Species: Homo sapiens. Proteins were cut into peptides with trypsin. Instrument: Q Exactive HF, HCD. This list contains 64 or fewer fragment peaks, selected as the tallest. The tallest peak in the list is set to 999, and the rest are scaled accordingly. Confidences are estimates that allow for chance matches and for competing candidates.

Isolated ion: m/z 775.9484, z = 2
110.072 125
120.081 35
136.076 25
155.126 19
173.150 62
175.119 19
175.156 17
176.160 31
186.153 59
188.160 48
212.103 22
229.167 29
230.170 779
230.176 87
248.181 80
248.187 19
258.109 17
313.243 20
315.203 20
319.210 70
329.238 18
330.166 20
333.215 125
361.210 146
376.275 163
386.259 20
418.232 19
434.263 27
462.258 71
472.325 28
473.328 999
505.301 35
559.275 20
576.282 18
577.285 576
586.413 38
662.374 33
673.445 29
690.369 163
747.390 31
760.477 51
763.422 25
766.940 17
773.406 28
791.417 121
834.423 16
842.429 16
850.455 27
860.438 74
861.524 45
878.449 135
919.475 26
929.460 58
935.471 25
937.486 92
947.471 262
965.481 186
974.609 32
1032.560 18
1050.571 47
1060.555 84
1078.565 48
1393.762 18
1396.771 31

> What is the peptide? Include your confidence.
#1 (tmt)-MTDLTSSIPK(tmt) (prob. 99%)

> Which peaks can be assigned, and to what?
whole tag 230.170, internal TDL 330.166, a1 333.215, b1 361.210, y1 376.275, a2 434.263, b2 462.258, y2 473.328, b3-H2O 559.275, b3 577.285, y3 586.413, a4 662.374, y4 673.445, b4 690.369, y5 760.477, a5 763.422, p-H2O++ 766.940, b5-H2O 773.406, b5 791.417, a6 850.455, b6-H2O 860.438, y6 861.524, b6 878.449, a7 937.486, b7-H2O 947.471, b7 965.481, y7 974.609, a8 1050.571, b8-H2O 1060.555, b8 1078.565

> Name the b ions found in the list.
b1, b2, b3, b4, b5, b6, b7 and b8.

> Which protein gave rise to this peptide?
Translation initiation factor eIF2B subunit gamma (EIF2B3, Q9NR50), residues 16 to 25.

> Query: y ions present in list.
y1, y2, y3, y4, y5, y6 and y7.

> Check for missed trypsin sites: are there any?
No missed sites.